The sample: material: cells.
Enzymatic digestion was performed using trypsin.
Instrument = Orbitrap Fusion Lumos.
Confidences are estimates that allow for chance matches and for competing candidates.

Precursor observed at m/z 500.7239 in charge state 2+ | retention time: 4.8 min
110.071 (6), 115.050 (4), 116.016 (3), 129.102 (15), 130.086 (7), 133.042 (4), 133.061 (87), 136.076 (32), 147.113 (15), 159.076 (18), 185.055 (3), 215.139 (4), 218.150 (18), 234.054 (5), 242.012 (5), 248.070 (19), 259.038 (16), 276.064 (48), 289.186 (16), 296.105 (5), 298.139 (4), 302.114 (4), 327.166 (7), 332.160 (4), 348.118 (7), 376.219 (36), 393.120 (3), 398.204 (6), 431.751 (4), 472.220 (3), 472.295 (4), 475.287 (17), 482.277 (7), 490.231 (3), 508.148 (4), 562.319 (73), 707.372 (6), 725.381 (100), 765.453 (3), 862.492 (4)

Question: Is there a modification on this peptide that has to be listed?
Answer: Yes, the peptide is modified: carbamidomethylation on C2.

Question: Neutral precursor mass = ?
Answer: The calculation (m/z − 1.00728) × 2 returns 999.433 Da.

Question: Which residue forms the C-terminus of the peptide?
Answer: That is lysine (K).

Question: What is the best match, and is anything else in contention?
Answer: DC[Carbamidomethyl]YSVSAAK - 99%

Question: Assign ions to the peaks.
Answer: {"725.38": "y7", "562.32": "y6", "276.06": "b2", "376.22": "y4", "136.08": "immonium Y", "248.07": "a2", "159.08": "int. SA", "218.15": "y2", "475.29": "y5", "289.19": "y3", "147.11": "y1", "129.10": "y1-H2O", "130.09": "y1-NH3", "707.37": "y7-H2O", "508.15": "b4-H2O", "133.04": "immonium C(cam)"}

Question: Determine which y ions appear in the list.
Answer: y1, y2, y3, y4, y5, y6 and y7.

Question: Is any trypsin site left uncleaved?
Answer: No.

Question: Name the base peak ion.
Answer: It is y7 at m/z 725.381: the last 7 residues (YSVSAAK), charge 1+.

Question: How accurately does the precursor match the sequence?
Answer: The calculated value is m/z 500.7238, and the resulting error is +0.1 ppm.